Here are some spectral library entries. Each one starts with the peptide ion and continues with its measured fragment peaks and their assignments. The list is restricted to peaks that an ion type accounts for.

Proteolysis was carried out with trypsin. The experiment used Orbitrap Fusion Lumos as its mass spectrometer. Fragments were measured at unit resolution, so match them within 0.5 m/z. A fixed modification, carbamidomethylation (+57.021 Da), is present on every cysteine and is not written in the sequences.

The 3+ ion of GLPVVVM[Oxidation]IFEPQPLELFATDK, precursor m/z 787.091
BEGIN PEAKS
120.26:40% "Imm-F"
129.14:14% "y1-H2O"
143.15:23% "a2"
147.14:17% "y1"
268.20:21% "b3"
346.21:15% "y3-NH3"
367.23:14% "b4"
434.20:19% "y4"
466.30:24% "b5"
517.53:39% "y9++"
542.34:29% "b10-H2O++"
565.32:20% "b6"
581.33:22% "y5"
629.79:21% "y11++"
694.37:14% "y6"
823.49:27% "y7"
825.54:20% "b8"
1033.56:100% "y9"
1034.53:46% "y9 iso1"
1258.66:18% "y11"
END PEAKS
Certainty: near certain

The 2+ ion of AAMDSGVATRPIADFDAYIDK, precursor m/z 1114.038
BEGIN PEAKS
104.08:11% "Imm-M"
129.09:26% "y1-H2O"
136.14:40% "Imm-Y"
143.18:8% "b2"
147.11:51% "y1"
244.16:15% "y2-H2O"
262.19:100% "y2"
357.19:8% "y3-H2O"
375.26:62% "y3"
376.29:12% "y3 iso1"
389.22:14% "b4"
515.24:7% "b6-H2O"
533.33:10% "b6"
538.31:26% "y4"
609.38:45% "y5"
610.34:21% "y5 iso1"
632.29:13% "b7"
845.61:15% "b17++"
848.20:6% "y15++"
871.48:14% "y7"
960.46:18% "b10"
961.48:13% "b10 iso1"
968.57:8% "y18-H2O++ or y8-H2O"
1356.66:8% "b14"
END PEAKS
Certainty: near certain

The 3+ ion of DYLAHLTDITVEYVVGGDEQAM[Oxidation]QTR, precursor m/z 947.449
BEGIN PEAKS
136.10:100% "Imm-Y"
175.14:35% "y1"
276.17:21% "y2"
404.29:23% "y3"
551.26:20% "y4"
572.52:20% "b10++"
600.38:20% "b5"
604.49:21% "y11++"
622.35:25% "y5"
677.49:14% "b12-H2O++"
686.58:46% "b12++"
750.44:23% "y6"
895.60:67% "b16++"
929.45:22% "b8"
1042.60:25% "b9"
1051.46:16% "y9"
1108.48:42% "y10"
1109.49:30% "y10 iso1"
1125.59:20% "b10-H2O"
1143.58:32% "b10"
1144.57:22% "b10 iso1"
1207.60:16% "y11"
1208.59:16% "y11 iso1"
END PEAKS
Certainty: near certain